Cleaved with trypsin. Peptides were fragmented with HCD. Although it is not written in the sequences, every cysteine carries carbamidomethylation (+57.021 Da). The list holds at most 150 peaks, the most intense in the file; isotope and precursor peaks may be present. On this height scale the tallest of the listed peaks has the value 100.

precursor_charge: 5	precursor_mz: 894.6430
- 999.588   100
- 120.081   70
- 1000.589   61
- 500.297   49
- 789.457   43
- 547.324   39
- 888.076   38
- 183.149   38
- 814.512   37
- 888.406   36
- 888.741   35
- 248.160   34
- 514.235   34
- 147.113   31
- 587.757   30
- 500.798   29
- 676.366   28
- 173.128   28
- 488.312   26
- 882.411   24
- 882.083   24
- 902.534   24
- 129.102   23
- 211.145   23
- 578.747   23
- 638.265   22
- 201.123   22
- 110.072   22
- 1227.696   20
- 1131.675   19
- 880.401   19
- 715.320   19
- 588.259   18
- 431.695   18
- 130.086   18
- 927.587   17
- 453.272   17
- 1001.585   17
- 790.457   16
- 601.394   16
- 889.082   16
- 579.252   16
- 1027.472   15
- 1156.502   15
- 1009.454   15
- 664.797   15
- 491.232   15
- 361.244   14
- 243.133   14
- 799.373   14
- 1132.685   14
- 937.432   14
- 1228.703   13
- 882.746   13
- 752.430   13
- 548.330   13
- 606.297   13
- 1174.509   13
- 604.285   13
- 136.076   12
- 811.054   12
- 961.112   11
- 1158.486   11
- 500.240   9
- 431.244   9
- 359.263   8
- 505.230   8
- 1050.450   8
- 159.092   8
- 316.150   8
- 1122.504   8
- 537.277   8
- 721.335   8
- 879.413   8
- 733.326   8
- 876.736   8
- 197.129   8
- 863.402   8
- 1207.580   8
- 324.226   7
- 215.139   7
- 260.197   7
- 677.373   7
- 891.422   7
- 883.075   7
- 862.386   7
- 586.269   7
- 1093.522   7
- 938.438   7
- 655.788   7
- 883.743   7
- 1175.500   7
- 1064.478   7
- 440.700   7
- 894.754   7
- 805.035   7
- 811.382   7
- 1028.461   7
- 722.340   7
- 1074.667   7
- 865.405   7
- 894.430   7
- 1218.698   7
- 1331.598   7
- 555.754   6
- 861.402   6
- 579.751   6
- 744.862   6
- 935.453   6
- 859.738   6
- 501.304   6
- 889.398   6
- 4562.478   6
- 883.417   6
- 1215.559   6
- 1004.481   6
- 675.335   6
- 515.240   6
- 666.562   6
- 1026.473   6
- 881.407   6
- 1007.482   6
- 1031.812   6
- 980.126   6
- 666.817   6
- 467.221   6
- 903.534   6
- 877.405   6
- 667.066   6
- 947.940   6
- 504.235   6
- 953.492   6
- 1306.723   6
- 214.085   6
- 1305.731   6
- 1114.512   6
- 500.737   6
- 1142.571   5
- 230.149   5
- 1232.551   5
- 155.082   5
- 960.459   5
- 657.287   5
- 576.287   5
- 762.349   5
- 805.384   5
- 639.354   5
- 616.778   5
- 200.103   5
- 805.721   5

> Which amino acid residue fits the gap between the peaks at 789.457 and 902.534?
The distance between the peaks is 113.077, which fits the residue mass of leucine or isoleucine (L/I), 113.084.

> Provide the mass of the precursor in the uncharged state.
It is 4468.179 Da, since (m/z − 1.00728) × 5 gives that value.

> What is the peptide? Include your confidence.
ELSHHEFFM[+15.9949]PGLVDTHIHASQYSFAGSSIDLPLLEWLTK (very strong, 99%)

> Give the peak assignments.
110.072	Imm-H
120.081	Imm-F
129.102	y1-H2O
130.086	y1-NH3
136.076	Imm-Y
147.113	y1
155.082	int. PG
159.092	Imm-W
173.128	int. LS-CO
183.149	int. LP-CO
201.123	int. LS
211.145	int. LP
215.139	a2
230.149	y2-H2O
243.133	b2
248.160	y2
316.150	int. VDT
324.226	int. LPL
361.244	y3
431.695	b7-H2O 2+
440.700	b7 2+
453.272	int. PLLE
467.221	b4
500.297	y8 2+
500.798	y8 2+ isotope
501.304	y8 2+ 2nd isotope
505.230	b8-H2O 2+
514.235	b8 2+
547.324	y4
548.330	y4 isotope
576.287	a5
578.747	b9-H2O 2+
579.252	b9-H2O 2+ isotope
579.751	b9-H2O 2+ 2nd isotope
586.269	b15 3+
587.757	b9 2+
588.259	b9 2+ isotope
604.285	b5
639.354	int. PLLEW
655.788	b11-H2O 2+
664.797	b11 2+
676.366	y5
677.373	y5 isotope
715.320	b6-H2O
721.335	b12 2+
733.326	b6
752.430	int. PLLEWL
789.457	y6
790.457	y6 isotope
862.386	b7-H2O
880.401	b7
881.407	b7 isotope
902.534	y7
903.534	y7 isotope
999.588	y8
1000.589	y8 isotope
1001.585	y8 2nd isotope
1009.454	b8-H2O
1027.472	b8
1156.502	b9-H2O
1174.509	b9
1215.559	b21 2+
1227.696	y10
1228.703	y10 isotope
1331.598	b23-H2O 2+

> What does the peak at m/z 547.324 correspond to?
Peak at m/z 547.324, assigned y4: the last 4 residues (WLTK), charge 1+.

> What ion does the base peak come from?
The ion y8 gives the peak at m/z 999.588; it corresponds to the last 8 residues (PLLEWLTK), charge 1+.

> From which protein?
Guanine deaminase (GDA, Q9Y2T3), residues 67 to 105.

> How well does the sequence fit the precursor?
Calc. m/z 894.6440, error -1.2 ppm.